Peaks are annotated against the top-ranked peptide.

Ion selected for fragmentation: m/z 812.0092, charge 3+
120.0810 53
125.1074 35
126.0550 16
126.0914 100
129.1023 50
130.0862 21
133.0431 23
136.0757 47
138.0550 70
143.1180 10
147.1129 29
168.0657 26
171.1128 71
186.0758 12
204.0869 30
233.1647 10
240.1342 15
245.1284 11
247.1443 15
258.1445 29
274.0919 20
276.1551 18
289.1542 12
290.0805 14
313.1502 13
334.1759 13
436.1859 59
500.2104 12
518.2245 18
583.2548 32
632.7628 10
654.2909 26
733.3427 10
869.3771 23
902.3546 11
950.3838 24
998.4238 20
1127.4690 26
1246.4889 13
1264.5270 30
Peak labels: [(147.11, "y1 +K"), (276.16, "y2 +E"), (436.19, "y3 +C(cam)"), (583.25, "y4 +F"), (654.29, "y5 +A"), (869.38, "y7 +SQ"), (998.42, "y8 +E"), (1127.47, "y9 +E"), (1264.53, "y10 +H"), (632.76, "y10^2+"), (950.38, "y15^2+"), (171.11, "b1 +(ac)-K"), (334.18, "b2 +Y"), (129.10, "y1-18"), (130.09, "y1-17"), (258.14, "y2-18"), (518.22, "b4-17"), (143.12, "a1"), (290.08, "int. C(cam)E"), (313.15, "int. NPT"), (120.08, "imm(F)"), (133.04, "imm(C(cam))"), (136.08, "imm(Y)")]
Putative peptide: (ac)-KYSNPTNC(cam)YHEESQAFC(cam)EK
Assignment confidence: strong, 90%
Mods: acetylation on the N-terminus, carbamidomethylation on C8 and carbamidomethylation on C17
Chemical formula: C103H148N28O37S2
Calculated mass: 2433.0002 Da
Explained intensity: 61%
Cleavages seen: 12 of 18
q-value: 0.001
Precursor neutral mass: 2433.006 Da

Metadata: The proteins were cleaved with trypsin. Analysis was carried out on Q Exactive.